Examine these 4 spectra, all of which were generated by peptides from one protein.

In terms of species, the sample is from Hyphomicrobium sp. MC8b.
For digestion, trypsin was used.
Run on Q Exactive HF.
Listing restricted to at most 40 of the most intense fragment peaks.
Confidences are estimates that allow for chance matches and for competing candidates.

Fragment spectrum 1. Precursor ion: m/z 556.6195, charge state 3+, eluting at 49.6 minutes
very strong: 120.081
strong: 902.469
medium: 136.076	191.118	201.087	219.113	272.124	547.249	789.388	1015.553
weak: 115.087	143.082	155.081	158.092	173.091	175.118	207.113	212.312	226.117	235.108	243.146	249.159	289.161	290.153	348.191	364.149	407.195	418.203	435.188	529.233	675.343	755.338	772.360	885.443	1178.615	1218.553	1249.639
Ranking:
  FAAEAYILNKEEGGR, probability 99%
Annotated peaks: 115.087 internal AA-CO, 120.081 F immonium, 136.076 Y immonium, 143.082 internal AA, 158.092 y1-NH3+, 173.091 internal AE-CO, 175.118 y1+, 191.118 a2+, 201.087 internal AE, 207.113 internal AY-CO, 219.113 b2+, 235.108 internal AY, 243.146 internal NK, 272.124 internal AAE, 289.161 y3+, 290.153 b3+, 348.191 internal AYI, 364.149 internal EAY, 418.203 y4+, 435.188 internal AEAY, 529.233 y5-H2O+, 547.249 y5+, 675.343 y6+, 772.360 y7-NH3+, 789.388 y7+, 885.443 y8-NH3+, 902.469 y8+, 1015.553 y9+, 1178.615 y10+, 1249.639 y11+

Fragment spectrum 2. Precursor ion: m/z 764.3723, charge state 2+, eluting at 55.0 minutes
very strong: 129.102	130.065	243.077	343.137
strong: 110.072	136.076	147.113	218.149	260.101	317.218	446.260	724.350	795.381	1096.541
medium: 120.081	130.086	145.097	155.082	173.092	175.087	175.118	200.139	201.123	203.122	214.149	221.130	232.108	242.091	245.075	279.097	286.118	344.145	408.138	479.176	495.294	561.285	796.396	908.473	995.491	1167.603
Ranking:
  GWTSTSIAYDEVAK, probability 99%
Annotated peaks: 129.102 y1-H2O+, 130.086 y1-NH3+, 136.076 Y immonium, 147.113 y1+, 200.139 y2-H2O+, 201.123 y2-NH3+, 218.149 y2+, 317.218 y3+, 344.145 internal DEV, 408.138 internal YDE, 446.260 y4+, 479.176 internal AYDE, 561.285 y5+, 724.350 y6+, 795.381 y7+, 908.473 y8+, 995.491 y9+, 1096.541 y10+

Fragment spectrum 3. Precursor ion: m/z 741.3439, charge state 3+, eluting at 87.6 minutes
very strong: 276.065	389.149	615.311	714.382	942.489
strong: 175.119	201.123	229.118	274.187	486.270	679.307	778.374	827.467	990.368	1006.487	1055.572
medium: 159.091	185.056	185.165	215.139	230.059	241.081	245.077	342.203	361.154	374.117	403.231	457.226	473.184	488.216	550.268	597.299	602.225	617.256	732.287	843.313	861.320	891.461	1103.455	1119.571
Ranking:
  C[+57.0215]DIVEDEELLDLVEM[+15.9949]EVR, probability 99%
Annotated peaks: 175.119 y1+, 201.123 internal DI-CO, 229.118 internal DI, 245.077 internal ED, 274.187 y2+, 276.065 b2+, 342.203 internal IVE, 361.154 a3+, 374.117 internal EDE, 389.149 b3+, 403.231 y3+, 457.226 internal DIVE, 486.270 y4-CH4SO+, 488.216 b4+, 550.268 y4+, 615.311 y5-CH4SO+, 617.256 b5+, 679.307 y5+, 714.382 y6-CH4SO+, 732.287 b6+, 778.374 y6+, 827.467 y7-CH4SO+, 843.313 b7-H2O+, 891.461 y7+, 942.489 y8-CH4SO+, 990.368 b8+, 1006.487 y8+, 1055.572 y9-CH4SO+, 1103.455 b9+, 1119.571 y9+

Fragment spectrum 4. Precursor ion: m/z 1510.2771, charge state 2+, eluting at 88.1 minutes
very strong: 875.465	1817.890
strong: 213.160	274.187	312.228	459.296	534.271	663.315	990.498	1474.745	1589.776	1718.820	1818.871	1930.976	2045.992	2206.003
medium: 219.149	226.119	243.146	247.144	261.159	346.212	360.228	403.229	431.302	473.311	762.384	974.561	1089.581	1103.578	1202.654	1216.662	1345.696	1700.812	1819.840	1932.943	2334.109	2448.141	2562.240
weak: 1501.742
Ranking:
  IVVFLNKC[+57.0215]DIVEDEELLDLVEMEVR, probability 99%
Annotated peaks: 213.160 b2+, 219.149 internal VF-CO, 243.146 internal NK, 247.144 internal VF, 261.159 internal FL, 274.187 y2+, 312.228 b3+, 346.212 internal VVF, 360.228 internal VFL, 403.229 y3+, 431.302 a4+, 459.296 b4+, 534.271 y4+, 663.315 y5+, 762.384 y6+, 875.465 y7+, 974.561 b8+, 990.498 y8+, 1089.581 b9+, 1103.578 y9+, 1202.654 b10+, 1216.662 y10+, 1345.696 y11+, 1474.745 y12+, 1501.742 parent-NH3++, 1589.776 y13+, 1700.812 y14-H2O+, 1718.820 y14+, 1817.890 y15+, 1930.976 y16+, 2045.992 y17+, 2206.003 y18+, 2334.109 y19+, 2448.141 y20+

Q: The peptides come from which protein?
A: Elongation factor Tu (tuf, A0A1I7ND00, Hyphomicrobium facile).

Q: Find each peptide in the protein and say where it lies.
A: GWTSTSIAYDEVAK (40-53), IVVFLNKCDIVEDEELLDLVEMEVR (137-161), CDIVEDEELLDLVEMEVR (144-161), FAAEAYILNKEEGGR (313-327).

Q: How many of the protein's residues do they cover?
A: 54 of the 402 residues, or 13%.